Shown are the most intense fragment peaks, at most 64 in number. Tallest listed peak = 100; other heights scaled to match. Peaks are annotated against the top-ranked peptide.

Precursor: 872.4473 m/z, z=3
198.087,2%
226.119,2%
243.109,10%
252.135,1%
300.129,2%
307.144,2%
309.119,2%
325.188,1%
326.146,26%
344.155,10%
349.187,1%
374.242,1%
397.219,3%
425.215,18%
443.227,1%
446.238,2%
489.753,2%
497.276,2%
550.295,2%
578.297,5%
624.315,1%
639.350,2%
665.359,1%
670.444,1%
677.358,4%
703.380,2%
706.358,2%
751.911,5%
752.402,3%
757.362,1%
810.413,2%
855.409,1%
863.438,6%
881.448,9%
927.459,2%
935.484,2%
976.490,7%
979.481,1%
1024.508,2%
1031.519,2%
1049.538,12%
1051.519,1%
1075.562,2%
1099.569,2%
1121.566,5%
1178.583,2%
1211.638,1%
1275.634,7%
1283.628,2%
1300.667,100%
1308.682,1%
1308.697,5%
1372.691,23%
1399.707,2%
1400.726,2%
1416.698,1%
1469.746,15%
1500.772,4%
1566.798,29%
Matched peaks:
226.119,GAP internal
243.109,AGGG internal
252.135,PPG internal
325.188,GPVA internal
349.187,PPPG internal
374.242,y3
446.238,PPPPG internal
497.276,b6
550.295,b7-H2O
639.350,b8
810.413,b11
863.438,b12-H2O
881.448,b12
927.459,y8
1024.508,y9
1031.519,b14-H2O
1049.538,b14
1051.519,y23-NH3++
1121.566,y10
1178.583,y11
1211.638,y12-CH4SO
1275.634,y12
1308.697,y13-CH4SO
1372.691,y13
1469.746,y14
1566.798,y15
Likeliest peptide: TGPVAAAAGGGAPAPPPPGPPPPPM[+15.9949]DLNK
Probability correct: 0.90
Could also be: nothing close
Modifications: oxidation on M25 | Chemical formula: C117H183N31O35S | Calculated mass: 2614.3214 Da | Error: -0.5 ppm | Cleavages seen: 13 of 28 | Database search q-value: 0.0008 | Organism: Danio rerio | Stretches of unproven order: T1-A6, P13-A14, P22-D26, L27-K29

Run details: This sample is of Danio rerio origin. Protein digestion was performed with trypsin. Data were collected on Q Exactive HF. Peaks come from MaxQuant's processed lists, in which most multiply charged fragments are given as 1+.